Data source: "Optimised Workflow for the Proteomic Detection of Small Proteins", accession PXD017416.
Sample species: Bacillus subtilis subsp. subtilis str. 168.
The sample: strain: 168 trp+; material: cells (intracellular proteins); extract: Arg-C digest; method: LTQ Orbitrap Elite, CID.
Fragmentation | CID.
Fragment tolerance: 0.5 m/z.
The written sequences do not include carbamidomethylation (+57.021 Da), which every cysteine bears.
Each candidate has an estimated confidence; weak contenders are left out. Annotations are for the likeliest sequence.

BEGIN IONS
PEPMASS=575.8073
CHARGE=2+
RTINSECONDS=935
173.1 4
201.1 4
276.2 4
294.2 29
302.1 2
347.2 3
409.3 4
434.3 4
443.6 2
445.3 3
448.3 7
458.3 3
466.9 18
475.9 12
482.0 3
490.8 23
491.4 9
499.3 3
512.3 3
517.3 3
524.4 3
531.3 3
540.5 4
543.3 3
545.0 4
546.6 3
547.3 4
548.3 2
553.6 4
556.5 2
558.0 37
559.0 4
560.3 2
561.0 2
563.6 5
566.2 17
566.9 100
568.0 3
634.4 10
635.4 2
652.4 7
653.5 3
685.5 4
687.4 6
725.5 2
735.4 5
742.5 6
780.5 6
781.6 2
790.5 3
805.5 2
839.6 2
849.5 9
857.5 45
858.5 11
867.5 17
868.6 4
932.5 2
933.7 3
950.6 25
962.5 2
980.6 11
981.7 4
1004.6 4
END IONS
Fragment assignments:
- p-18(2+), 566.9
- b8, 857.5
- y2, 294.2
- y8(2+), 490.8
- y7, 867.5
- y8, 980.6
- b8 13C, 858.5
- y5-18, 634.4
- y7-18, 849.5
- y5, 652.4
- b7, 742.5
- y6, 780.5
- y3, 409.3
- b9, 1004.6
- y8 13C, 981.7
- y7 13C, 868.6
- b5, 499.3
- y4, 524.4
- y5 13C, 653.5
- b7-17, 725.5
- y8-18, 962.5
- y6 13C, 781.6
Sequences that fit:
1) AVLSKQDDFK, 99%
Molecular formula: C51H83N13O17
Mass error: -2.6 ppm
Intensity explained: 56%
Cleavages seen: 8 of 9
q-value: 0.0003
Taxon: Bacillus subtilis
Measured neutral mass: 1149.600 Da